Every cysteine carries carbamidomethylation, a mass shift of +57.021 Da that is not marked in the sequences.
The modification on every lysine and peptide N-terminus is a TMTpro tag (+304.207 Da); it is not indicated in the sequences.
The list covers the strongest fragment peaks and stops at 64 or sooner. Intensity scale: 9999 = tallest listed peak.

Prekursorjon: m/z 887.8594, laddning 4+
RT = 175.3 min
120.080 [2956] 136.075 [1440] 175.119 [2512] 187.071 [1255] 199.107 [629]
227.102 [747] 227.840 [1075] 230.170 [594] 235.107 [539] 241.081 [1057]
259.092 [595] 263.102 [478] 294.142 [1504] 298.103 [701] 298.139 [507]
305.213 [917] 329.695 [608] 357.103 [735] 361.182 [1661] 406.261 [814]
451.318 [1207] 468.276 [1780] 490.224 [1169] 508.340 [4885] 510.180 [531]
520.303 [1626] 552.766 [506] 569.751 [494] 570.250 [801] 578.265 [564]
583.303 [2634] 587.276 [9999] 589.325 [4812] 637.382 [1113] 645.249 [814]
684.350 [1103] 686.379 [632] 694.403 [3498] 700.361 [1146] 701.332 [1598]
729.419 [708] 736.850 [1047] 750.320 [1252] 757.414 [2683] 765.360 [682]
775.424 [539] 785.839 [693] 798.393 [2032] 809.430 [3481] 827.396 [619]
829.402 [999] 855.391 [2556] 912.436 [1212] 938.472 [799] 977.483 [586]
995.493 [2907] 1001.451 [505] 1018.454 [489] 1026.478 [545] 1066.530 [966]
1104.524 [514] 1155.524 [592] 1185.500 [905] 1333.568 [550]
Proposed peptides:
- YDTNNNEEEEGEQFDFDS[+79.9663]GDEIPEADR | 0.99
Elemental formula: C138[13C]7H208N35[15N]2O65P | Mass error: +1.8 ppm | Share of listed intensity explained: 41% | From protein: Rho guanine nucleotide exchange factor 10 (ARHGEF10, O15013) | Position in protein: 42-68 | Species: Homo sapiens
Fragment ions:
- immonium F, 120.08
- immonium Y, 136.08
- y1, 175.12
- y5(2+), 294.14
- PEA internal, 298.14
- tag ion, 305.21
- y3, 361.18
- b1, 468.28
- y4, 490.22
- y5-17, 570.25
- b2, 583.30
- y5, 587.28
- b3, 684.35
- y6, 700.36
- b4, 798.39
- y7, 829.40
- b5, 912.44
- y9, 1001.45
- b6, 1026.48
- b7, 1155.52
- y11-98, 1185.50

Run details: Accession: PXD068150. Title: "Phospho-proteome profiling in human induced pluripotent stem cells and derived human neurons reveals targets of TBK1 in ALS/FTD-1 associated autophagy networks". The specimen is from Homo sapiens. Recorded for this sample: method: TMTpro 18-plex, Orbitrap HCD MS2. Digestion was done with trypsin. The experiment used HCD for fragmentation.